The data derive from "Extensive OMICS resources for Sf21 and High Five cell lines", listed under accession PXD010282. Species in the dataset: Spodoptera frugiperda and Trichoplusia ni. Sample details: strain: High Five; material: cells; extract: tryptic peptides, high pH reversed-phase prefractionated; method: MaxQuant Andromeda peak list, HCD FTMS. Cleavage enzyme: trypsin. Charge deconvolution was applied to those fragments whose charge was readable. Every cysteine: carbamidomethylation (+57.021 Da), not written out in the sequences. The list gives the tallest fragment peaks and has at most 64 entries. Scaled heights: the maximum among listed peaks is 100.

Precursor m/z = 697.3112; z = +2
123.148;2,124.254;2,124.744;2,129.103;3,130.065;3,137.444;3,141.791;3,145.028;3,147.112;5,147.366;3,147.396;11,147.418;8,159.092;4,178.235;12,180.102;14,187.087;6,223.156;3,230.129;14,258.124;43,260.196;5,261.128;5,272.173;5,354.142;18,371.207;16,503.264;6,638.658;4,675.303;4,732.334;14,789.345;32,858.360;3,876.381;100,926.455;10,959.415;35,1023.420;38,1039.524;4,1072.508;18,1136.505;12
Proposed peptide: AWLM(ox)SGGGDEQAR (prob. 99%)
Modifications: oxidation on M4; Molecular formula: C57H88N18O21S; Calculated monoisotopic mass: 1392.6092 Da; Mass error: -1.0 ppm; Matched intensity: 73%; Cleavages seen: 7 of 12; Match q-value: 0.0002; Organism: Trichoplusia ni; Residues the ladder does not order: A1-W2, G8-D9, E10-R13
Fragment annotation: {"159.092": "immonium W", "230.129": "a2", "258.124": "b2", "261.128": "internal LM(ox)", "371.207": "b3", "503.264": "y4", "675.303": "y6", "732.334": "y7", "789.345": "y8", "858.360": "y9-18", "876.381": "y9", "959.415": "y10-64", "1023.420": "y10", "1072.508": "y11-64", "1136.505": "y11"}